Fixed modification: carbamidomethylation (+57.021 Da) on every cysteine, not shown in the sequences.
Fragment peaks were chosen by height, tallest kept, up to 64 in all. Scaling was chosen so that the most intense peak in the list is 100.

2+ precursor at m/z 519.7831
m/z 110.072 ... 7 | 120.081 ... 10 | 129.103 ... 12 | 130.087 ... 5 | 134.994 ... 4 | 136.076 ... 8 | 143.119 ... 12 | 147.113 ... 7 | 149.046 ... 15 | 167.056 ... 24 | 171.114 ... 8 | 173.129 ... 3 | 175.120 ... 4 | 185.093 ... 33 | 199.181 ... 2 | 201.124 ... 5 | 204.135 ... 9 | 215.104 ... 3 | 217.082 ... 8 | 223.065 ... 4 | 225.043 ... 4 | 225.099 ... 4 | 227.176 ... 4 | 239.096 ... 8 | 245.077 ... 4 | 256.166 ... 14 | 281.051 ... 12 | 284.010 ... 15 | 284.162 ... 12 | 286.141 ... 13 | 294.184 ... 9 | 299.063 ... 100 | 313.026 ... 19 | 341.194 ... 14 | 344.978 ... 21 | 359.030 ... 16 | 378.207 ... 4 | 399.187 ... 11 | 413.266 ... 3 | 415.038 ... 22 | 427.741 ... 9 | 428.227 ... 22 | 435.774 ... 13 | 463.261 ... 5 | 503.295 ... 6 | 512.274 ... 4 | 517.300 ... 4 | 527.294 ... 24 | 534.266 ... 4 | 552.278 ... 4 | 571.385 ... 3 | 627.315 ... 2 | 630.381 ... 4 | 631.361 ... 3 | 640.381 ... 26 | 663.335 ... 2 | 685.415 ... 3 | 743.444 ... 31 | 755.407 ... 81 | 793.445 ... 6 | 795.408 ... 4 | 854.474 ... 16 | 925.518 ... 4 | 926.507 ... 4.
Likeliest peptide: (+42.01)-AAVDIVSHGK
Match confidence: very high
Formula: C45H75N13O15
Precursor error: +1.0 ppm
Matched intensity: 43%
Backbone bonds with an ion: 9 of 9
Measured neutral mass: 1037.552 Da
Peak identities: 147.113 y1, 204.135 y2, 341.194 y3, 428.227 y4, 527.294 y5, 640.381 y6, 755.407 y7, 378.207 y7^2+, 854.474 y8, 427.741 y8^2+, 925.518 y9, 463.261 y9^2+, 185.093 b2, 284.162 b3, 399.187 b4, 512.274 b5, 129.103 y1-H2O, 130.087 y1-NH3, 256.166 a3, 286.141 int AVD, 110.072 imm. H

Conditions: Sample organism: Homo sapiens. Fragmentation = HCD.